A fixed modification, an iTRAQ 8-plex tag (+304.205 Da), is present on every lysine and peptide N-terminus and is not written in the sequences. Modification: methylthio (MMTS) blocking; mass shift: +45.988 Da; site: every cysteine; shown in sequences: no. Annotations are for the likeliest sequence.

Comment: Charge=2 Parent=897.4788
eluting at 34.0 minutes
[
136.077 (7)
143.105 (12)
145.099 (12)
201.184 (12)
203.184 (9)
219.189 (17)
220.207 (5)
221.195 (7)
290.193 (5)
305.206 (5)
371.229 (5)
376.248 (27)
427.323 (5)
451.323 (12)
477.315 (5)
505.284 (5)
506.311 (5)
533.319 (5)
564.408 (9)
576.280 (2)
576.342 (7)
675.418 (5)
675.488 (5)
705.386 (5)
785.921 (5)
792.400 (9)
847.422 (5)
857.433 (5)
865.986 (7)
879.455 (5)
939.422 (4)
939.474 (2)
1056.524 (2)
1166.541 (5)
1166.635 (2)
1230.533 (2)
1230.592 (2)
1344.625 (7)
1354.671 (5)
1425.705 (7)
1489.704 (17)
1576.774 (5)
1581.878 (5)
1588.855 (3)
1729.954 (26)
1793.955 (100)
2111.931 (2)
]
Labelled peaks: y1 +K 451.323, y2 +I 564.408, b1 +A 376.248, b2 +E 505.284, b4 +AE 705.386, b5 +S 792.400, b6 +M(ox) 939.422, p 1793.955, Y immonium 136.077
Possible sequences:
- AEAESM(ox)YQIK | 0.99
Modifications: oxidation on M6 | Theoretical neutral mass: 1792.9491 Da | Error: -3.3 ppm | Protein: Keratin, type II cytoskeletal 8 (KRT8, P05787) | Protein positions: 276-285 | Taxon: Homo sapiens

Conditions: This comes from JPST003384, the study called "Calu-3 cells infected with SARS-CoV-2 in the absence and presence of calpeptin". The sample was obtained from Homo sapiens. Conditions of this sample: strain: Calu-3; material: cells. Digestion was done with trypsin. Measured on TripleTOF 5600.